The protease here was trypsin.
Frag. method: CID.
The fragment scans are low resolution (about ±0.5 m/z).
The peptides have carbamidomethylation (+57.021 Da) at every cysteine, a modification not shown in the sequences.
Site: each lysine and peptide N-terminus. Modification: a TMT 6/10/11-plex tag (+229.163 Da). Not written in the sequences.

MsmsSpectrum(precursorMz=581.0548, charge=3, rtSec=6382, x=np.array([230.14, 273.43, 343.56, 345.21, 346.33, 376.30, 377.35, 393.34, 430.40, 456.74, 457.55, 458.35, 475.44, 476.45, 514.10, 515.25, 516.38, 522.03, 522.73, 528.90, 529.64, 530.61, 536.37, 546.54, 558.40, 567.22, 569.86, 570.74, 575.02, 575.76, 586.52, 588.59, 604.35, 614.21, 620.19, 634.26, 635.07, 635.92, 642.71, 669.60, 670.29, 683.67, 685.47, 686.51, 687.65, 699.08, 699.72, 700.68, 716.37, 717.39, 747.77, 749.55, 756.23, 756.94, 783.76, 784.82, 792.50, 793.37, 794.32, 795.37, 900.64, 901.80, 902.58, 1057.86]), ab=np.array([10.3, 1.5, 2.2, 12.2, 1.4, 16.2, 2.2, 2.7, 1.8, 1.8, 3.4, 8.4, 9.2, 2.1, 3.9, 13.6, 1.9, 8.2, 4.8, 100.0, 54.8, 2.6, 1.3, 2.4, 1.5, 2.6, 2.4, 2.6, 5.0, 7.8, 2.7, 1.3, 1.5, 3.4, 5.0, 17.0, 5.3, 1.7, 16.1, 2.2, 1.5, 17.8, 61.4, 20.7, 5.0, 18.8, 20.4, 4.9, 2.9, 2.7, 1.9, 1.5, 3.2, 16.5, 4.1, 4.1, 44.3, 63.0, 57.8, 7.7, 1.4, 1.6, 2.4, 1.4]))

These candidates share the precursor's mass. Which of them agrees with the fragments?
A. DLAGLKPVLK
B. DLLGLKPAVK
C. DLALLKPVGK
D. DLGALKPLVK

DLGALKPLVK, labeled D.

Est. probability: 99%
Ion assignments:
376.30	y1
475.44	y2
685.47	y4
522.03	y5++
614.21	y7++
642.71	y8++
699.08	y9++
345.21	b1
515.25	b3
586.52	b4
528.90	b6++
634.26	b8++
683.67	b9++
458.35	b2 or y2-NH3
377.35	y1 M+1
476.45	y2 M+1
516.38	b3 M+1
686.51	y4 M+1